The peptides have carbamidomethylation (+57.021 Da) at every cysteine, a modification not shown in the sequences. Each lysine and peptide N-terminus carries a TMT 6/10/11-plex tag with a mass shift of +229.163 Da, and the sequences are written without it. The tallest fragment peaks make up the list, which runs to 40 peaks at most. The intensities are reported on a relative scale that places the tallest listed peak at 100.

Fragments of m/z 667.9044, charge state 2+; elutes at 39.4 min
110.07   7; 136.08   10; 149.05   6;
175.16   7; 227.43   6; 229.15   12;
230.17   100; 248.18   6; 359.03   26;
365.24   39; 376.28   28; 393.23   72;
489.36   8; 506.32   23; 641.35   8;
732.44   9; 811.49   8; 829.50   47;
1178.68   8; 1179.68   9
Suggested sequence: YLPNELK
Assignment confidence: near certain, 99%
Close rivals: none
Modified residues: only the fixed ones | Chemical formula: C57[13C]8H105N11[15N]2O16 | Theoretical neutral mass: 1333.8011 Da | Mass error: -5.2 ppm | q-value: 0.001 | Source protein: NAD(P)(+)--arginine ADP-ribosyltransferase 2-like (LOC103909924, A0AC58J194) | Residues: 61-67 | Taxon: Danio rerio | Observed mass: 1333.794 Da
Interpreted peaks:
136.08,imm(Y)
230.17,cleaved tag
365.24,a_1
376.28,y_1
393.23,b_1
489.36,y_2
506.32,b_2
732.44,y_4
811.49,y_5-H2O
829.50,y_5

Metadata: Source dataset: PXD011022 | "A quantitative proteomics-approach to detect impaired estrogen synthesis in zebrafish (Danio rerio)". Material from Danio rerio was analysed. Sample details: material: liver; time: 21 days exposure. The digestion used trypsin. Measured on Q Exactive.